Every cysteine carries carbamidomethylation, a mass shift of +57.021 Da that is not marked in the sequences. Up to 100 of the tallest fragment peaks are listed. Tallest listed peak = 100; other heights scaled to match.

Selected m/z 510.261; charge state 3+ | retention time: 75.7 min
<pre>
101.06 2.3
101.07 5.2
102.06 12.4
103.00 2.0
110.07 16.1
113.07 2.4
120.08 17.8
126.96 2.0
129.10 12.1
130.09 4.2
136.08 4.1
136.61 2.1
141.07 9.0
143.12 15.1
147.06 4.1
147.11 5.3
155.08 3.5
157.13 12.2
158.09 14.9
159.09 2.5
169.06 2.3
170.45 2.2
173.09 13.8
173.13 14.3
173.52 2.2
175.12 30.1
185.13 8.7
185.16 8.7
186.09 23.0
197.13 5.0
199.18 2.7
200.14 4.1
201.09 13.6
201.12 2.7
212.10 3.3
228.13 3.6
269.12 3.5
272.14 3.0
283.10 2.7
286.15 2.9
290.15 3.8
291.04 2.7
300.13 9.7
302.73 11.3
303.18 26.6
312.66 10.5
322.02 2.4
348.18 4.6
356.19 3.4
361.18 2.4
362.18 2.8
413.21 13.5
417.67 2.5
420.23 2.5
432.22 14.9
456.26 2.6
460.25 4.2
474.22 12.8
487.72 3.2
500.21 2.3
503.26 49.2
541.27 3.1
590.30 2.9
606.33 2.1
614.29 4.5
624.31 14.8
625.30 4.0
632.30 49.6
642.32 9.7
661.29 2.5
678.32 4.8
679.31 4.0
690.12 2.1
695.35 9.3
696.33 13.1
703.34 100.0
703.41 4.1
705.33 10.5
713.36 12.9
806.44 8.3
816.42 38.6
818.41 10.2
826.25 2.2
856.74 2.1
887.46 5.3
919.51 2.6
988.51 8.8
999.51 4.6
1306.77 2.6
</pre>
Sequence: NANLQTAIAEAEQR (prob. 99%)
Modified residues: none | Chemical formula: C62H105N21O24 | Backbone bonds with an ion: 12 of 13 | Protein match: Keratin, type II cytoskeletal 2 oral (KRT76, Q01546) | Location: 422-435 | Measured neutral mass: 1527.761 Da
Interpreted peaks:
703.34: y(6)
632.30: y(5)
503.26: y(4)
816.42: y(7)
175.12: y(1)
303.18: y(2)
186.09: b(2)
432.22: y(3)
158.09: a(2)
624.31: b(6)-H2O
173.09: int. TA
201.09: int. AE
413.21: b(4)
696.33: b(7)-NH3
713.36: b(7)
102.06: immonium E
157.13: int. AI-CO
300.13: b(3)
642.32: b(6)
695.35: b(7)-H2O
988.51: y(9)
185.13: int. AI
887.46: y(8)
101.07: immonium Q
614.29: y(5)-H2O
200.14: int. NL-CO
625.30: b(6)-NH3
228.13: int. NL
155.08: int. TA-H2O
356.19: int. NLQ
541.27: b(5)
272.14: a(3)
286.15: y(2)-NH3
283.10: b(3)-NH3
169.06: b(2)-NH3
606.33: y(11)-H2O(2+)

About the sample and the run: organism=Homo sapiens. Experimental condition: material: saliva; clinical group: healthy; fraction: 8. Fragmentation was carried out by HCD.